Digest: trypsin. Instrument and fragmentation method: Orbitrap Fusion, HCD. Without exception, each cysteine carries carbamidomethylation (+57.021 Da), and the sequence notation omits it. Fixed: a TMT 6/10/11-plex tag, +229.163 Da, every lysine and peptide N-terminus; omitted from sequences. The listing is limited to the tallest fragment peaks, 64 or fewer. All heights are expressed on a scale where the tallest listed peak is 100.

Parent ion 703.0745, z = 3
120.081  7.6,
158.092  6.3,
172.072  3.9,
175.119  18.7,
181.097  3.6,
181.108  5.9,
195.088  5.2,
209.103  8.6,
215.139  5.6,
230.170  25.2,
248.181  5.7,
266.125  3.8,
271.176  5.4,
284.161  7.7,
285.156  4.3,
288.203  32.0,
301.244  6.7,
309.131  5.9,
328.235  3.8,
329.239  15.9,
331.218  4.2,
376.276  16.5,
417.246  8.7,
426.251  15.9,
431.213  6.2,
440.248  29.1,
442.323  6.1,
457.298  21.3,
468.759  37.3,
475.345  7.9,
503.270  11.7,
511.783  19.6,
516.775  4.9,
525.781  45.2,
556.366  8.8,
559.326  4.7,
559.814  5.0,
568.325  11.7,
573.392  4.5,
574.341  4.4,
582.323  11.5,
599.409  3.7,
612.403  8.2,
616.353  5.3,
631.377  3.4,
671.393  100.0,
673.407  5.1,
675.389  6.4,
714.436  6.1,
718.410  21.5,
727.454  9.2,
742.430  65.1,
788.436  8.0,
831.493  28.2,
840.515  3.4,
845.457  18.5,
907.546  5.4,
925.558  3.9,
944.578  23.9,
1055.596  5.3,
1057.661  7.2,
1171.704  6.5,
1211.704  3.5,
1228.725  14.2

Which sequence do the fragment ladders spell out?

The uncharged mass of the precursor at m/z 703.0745 (3+) is 2106.202 Da.

y fragments, read from the C-terminus, starting with one water and one proton (19.018):
y1 175.119: +156.101 = R
y2 288.203: +113.084 = L/I
y3 417.246: +129.043 = E
y5 631.377: +214.131 = maybe L/I + T; order not shown
y6 718.410: +87.033 = S
y7 831.493: +113.083 = L/I
y8 944.578: +113.085 = L/I
y9 1057.661: +113.083 = L/I
y10 1171.704: +114.043 = N
y11 1228.725: +57.021 = G
What is left from the last y ion to MH+: 878.48 = a gap (residues unknown)

b series, N-terminal residue first, counted from a proton (1.007):
b1 329.239: +328.232 = V with the terminal +229.16
b2 457.298: +128.059 = Q
b3 556.366: +99.068 = V
b4 671.393: +115.027 = D
b5 742.430: +71.037 = A

The complement of y 1228.725 lies 137.06 from b 742.430: H

Combined: VQVDAHGNLLLS{214.131}ELR. These steps give only the mass of each gap. Read L as L or I.

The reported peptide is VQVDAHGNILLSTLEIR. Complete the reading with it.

214.131 Da is TL, whose residues add up to 214.132.
Its calculated mass is 2106.200 Da, and the precursor gives 2106.202.

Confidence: confident
Annotated peaks:
158.092  y1-NH3
172.072  internal-GN
175.119  y1
181.108  internal-AH-CO
195.088  internal-HG
209.103  internal-AH
215.139  internal-TL
230.170  whole tag
266.125  internal-AHG
271.176  y2-NH3
285.156  internal-GNI
288.203  y2
301.244  a1
309.131  internal-HGN
329.239  b1
417.246  y3
431.213  internal-STLE
440.248  b6^2+
457.298  b2
468.759  b7^2+
516.775  b8-H2O^2+
525.781  b8^2+
556.366  b3
582.323  b9^2+
631.377  y5
671.393  b4
714.436  a5
718.410  y6
742.430  b5
831.493  y7
944.578  y8
1057.661  y9
1171.704  y10
1211.704  y11-NH3
1228.725  y11